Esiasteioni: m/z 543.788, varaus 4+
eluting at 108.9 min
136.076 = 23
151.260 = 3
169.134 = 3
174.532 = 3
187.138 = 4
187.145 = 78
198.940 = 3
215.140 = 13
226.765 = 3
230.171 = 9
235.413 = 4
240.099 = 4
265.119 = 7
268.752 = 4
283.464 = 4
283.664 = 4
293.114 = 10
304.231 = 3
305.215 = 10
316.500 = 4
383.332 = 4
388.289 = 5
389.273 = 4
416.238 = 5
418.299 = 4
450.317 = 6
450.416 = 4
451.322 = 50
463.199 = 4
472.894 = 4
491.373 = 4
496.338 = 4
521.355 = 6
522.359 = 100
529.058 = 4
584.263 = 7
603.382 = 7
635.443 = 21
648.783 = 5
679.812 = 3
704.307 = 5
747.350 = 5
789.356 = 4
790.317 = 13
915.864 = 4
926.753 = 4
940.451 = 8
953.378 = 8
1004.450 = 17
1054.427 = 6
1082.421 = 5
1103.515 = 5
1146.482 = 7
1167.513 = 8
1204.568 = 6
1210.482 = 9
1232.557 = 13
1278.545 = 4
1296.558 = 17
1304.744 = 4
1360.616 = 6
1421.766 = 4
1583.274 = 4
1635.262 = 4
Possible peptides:
#1 TLNDM[Oxidation]RQEYEQLIAK[TMTpro] 0.99
Modifications: oxidation on M5 and a TMTpro tag on K15 | Molecular formula: C87[13C]7H155N23[15N]2O31S | Calculated mass: 2171.1217 Da | Protein: Keratin, type I cytoskeletal 9 (KRT9, P35527) | Protein's organism: Homo sapiens | Neutral mass: 2171.123 Da
Peak labels: 136.076: imm Y | 187.145: a2 | 215.140: b2 | 265.119: int EY-28 | 293.114: int EY | 305.215: whole tag | 451.322: y1 | 522.359: y2 | 584.263: b9^2+ | 635.443: y3 | 648.783: b10^2+ | 747.350: b6 | 940.451: b8-64 | 1004.450: b8 | 1103.515: b9-64 | 1167.513: b9 | 1232.557: b10-64 | 1278.545: b10-18 | 1296.558: b10 | 1360.616: b11-64

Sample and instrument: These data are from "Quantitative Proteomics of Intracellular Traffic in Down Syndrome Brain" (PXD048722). Sample organism: Mus musculus. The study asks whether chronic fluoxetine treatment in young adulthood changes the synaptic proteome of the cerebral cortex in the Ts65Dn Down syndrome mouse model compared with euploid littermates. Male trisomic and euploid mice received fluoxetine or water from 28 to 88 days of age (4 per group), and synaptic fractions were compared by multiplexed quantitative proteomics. Recorded for this sample: strain: Ts65Dn x B6C3F1 offspring; material: cerebral cortex synaptic fraction; extract: Triton-insoluble synaptic fraction. Digestion protease: trypsin. MS used: Orbitrap Fusion.